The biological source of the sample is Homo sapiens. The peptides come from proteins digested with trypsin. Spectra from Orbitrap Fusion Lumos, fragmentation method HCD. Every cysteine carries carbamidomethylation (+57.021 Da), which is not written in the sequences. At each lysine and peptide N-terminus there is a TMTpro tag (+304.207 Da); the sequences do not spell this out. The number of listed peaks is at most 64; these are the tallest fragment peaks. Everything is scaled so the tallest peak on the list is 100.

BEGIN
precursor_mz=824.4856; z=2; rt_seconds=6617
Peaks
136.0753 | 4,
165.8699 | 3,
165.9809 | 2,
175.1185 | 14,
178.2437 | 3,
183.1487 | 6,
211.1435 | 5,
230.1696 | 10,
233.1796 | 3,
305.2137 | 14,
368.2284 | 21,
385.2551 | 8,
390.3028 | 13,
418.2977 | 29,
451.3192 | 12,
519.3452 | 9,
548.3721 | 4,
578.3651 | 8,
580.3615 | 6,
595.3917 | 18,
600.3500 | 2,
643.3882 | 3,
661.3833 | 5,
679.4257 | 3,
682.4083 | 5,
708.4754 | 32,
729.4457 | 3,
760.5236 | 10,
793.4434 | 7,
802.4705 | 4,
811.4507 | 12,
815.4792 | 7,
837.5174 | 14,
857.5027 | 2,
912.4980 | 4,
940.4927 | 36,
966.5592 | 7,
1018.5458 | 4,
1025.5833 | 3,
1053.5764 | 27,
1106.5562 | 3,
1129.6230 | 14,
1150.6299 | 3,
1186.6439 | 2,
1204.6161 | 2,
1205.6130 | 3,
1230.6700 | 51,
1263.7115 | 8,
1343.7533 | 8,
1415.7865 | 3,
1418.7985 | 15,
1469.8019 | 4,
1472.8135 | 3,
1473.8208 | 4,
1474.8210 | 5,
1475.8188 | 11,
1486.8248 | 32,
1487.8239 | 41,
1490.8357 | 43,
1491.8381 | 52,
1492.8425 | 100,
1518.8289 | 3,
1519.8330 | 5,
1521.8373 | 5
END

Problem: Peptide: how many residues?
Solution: 11 residues long.

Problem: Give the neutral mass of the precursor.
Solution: In daltons, 1646.957, from (m/z − 1.00728) × 2.

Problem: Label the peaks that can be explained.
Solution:
- 175.1185: y1
- 385.2551: y3
- 595.3917: y5
- 708.4754: y6
- 837.5174: y7
- 966.5592: y8
- 1129.6230: y9
- 1230.6700: y10
- 418.2977: b1
- 519.3452: b2
- 682.4083: b3
- 811.4507: b4
- 940.4927: b5
- 1053.5764: b6
- 1150.6299: b7
- 1263.7115: b8
- 368.2284: y3-NH3
- 578.3651: y5-NH3
- 793.4434: b4-H2O
- 390.3028: a1
- 912.4980: a5
- 1025.5833: a6
- 815.4792: parent-H2O^2
- 183.1487: int(IP-CO)
- 211.1435: int(IP)
- 136.0753: Imm-Y
- 305.2137: tag ion

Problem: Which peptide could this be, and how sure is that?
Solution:
1) ITYEEIPLPIR: almost certain, 99%

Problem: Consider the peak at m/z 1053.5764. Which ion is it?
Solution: The ion observed at m/z 1053.5764 is b6. It represents the first 6 residues (ITYEEI), charge 1+.

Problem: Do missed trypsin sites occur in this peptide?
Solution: Missed cleavages: none.